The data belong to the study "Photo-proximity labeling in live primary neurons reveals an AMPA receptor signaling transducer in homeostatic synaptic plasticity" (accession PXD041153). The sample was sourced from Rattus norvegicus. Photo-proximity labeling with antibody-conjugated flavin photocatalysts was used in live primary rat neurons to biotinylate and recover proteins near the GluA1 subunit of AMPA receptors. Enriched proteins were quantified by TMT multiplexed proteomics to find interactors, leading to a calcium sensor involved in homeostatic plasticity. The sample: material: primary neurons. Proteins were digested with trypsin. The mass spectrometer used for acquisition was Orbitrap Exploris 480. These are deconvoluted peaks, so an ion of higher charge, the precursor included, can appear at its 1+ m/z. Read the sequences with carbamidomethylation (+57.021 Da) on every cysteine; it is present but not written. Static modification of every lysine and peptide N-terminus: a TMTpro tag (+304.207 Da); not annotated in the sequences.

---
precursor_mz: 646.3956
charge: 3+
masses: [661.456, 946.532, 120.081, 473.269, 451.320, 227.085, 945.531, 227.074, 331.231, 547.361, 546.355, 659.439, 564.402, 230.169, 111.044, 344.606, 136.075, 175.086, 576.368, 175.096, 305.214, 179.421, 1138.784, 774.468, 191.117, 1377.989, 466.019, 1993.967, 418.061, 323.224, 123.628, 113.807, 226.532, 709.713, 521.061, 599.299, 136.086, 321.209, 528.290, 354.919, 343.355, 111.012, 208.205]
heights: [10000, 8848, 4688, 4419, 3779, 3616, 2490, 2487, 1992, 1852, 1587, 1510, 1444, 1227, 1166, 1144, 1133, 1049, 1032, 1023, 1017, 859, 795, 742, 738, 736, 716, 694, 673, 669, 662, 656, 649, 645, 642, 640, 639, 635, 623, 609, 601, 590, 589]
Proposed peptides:
- VAAIDNGLAFPLK | very strong, 99%
Modified residues: only the fixed ones
Calculated mass: 1936.1643 Da
Precursor error: +0.4 ppm
Bond coverage: 7 of 12
Organism: Rattus norvegicus
Order not fixed by the main ion series: V1-A3, N6-G7, L8-F10
Identified fragments: 451.320 (y(1)) | 564.402 (y(2)) | 661.456 (y(3)) | 331.231 (y(3)++) | 546.355 (b(3)) | 659.439 (b(4)) | 774.468 (b(5)) | 945.531 (b(7)) | 120.081 (imm(F)) | 305.214 (tag ion)